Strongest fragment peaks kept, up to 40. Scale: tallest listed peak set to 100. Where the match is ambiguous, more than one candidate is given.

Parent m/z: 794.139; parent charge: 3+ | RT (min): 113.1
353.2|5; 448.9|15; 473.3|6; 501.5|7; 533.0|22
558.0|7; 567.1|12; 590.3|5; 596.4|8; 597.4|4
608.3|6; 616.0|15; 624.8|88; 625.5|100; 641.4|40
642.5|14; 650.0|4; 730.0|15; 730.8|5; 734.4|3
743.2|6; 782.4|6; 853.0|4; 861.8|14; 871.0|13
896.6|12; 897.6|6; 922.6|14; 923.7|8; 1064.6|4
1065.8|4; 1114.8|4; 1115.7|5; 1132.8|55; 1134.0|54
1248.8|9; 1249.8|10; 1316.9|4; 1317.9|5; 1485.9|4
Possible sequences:
1) (+229.16)-GPIVPAGTPIPSPAPSAPAPK(+229.16) (confidence 90%)
Elemental formula: C105[13C]8H184N24[15N]2O29; Matched intensity: 60%; Protein's organism: Paratrimastix pyriformis; Observed mass: 2379.395 Da
Annotated peaks:
448.9 → y7++
473.3 → y2+
533.0 → y9++
558.0 → b10-H2O++
567.1 → b10++
596.4 → b4+
597.4 → b4+ iso1
624.8 → y11++
641.4 → y4+
642.5 → y4+ iso1
650.0 → b12-H2O++
730.0 → y13++
743.2 → b14++
861.8 → b17-H2O++
896.6 → y7+
897.6 → y7+ iso1
922.6 → b8+
923.7 → b8+ iso1
1064.6 → y9+
1114.8 → b10-H2O+
1132.8 → b10+
1248.8 → y11+
1316.9 → b12+

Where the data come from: Sample species: Paratrimastix pyriformis. Sample details: material: cells; tmt channels: differential centrifugation subcellular fractions (LOPIT). Peptides were generated by digestion with trypsin. Fragment spectra were generated by CID and measured on Orbitrap Fusion. MS2 resolution: low (0.5 m/z tolerance).